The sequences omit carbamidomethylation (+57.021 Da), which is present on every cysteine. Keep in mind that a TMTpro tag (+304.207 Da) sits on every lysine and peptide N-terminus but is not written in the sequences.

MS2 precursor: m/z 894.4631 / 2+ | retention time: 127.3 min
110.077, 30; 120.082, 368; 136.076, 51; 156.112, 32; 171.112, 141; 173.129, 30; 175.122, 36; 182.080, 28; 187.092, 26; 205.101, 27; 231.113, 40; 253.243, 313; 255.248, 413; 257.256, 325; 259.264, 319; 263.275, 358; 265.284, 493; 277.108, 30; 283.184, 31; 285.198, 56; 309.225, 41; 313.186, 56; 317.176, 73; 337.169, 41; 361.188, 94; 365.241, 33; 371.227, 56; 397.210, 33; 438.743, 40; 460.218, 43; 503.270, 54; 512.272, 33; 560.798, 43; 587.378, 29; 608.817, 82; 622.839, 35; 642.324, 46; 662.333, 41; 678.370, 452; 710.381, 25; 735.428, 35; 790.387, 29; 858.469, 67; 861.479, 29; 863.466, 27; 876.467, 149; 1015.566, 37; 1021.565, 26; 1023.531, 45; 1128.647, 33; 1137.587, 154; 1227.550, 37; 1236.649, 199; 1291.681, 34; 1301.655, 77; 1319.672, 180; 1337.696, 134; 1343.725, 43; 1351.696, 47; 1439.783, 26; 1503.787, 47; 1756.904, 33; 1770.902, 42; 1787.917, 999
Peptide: STGGAPTFNVTVTMT [leaning, 80%] / other [doubtful, 20%]
Observed mass: 1786.912 Da
Fragment ions:
ion	m/z
Imm-F	120.082
int(FNV)	361.188
int(PTFN)	460.218
b5	678.370
b7-H2O	858.469
b7	876.467
b8	1023.531
b9	1137.587
b10	1236.649
b11-H2O	1319.672
b11	1337.696
p	1787.917

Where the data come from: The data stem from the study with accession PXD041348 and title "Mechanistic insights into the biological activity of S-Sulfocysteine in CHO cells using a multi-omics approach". Sample: Cricetulus griseus. Experimental condition: run type: fraction series; strain: CHO-K1 GS; material: cells; extract: tryptic peptides, high pH reversed-phase fraction; fraction: fraction 3. Peptides were generated by digestion with trypsin. MS/MS acquired on timsTOF Pro.